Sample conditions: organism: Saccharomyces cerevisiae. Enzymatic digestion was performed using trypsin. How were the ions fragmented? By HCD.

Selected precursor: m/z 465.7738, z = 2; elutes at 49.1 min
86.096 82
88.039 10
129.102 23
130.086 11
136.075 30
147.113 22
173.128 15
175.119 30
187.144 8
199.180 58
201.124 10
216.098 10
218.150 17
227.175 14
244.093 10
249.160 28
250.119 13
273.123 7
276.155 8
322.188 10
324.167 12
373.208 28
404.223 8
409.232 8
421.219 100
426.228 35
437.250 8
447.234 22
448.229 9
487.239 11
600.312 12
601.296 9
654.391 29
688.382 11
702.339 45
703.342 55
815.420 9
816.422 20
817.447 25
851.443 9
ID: IYSHVIAK (confidence 0.99)
PTMs: none
Chemical formula: C44H71N11O11
Calculated monoisotopic mass: 929.5335 Da
Matched intensity: 36%
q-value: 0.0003
Fragment ions:
86.096 82 imm. L/I
88.039 10 unknown
129.102 23 y1-H2O
130.086 11 y1-NH3
136.075 30 imm. Y
147.113 22 y1
173.128 15 unknown
175.119 30 unknown
187.144 8 unknown
199.180 58 unknown
201.124 10 y2-NH3
216.098 10 unknown
218.150 17 y2
227.175 14 unknown
244.093 10 unknown
249.160 28 a2
250.119 13 unknown
273.123 7 unknown
276.155 8 unknown
322.188 10 unknown
324.167 12 internal-SHV
373.208 28 unknown
404.223 8 unknown
409.232 8 y7(2+)
421.219 100 unknown
426.228 35 unknown
437.250 8 internal-SHVI
447.234 22 unknown
448.229 9 unknown
487.239 11 unknown
600.312 12 b5
601.296 9 unknown
654.391 29 y6
688.382 11 unknown
702.339 45 unknown
703.342 55 unknown
815.420 9 unknown
816.422 20 unknown
817.447 25 y7
851.443 9 unknown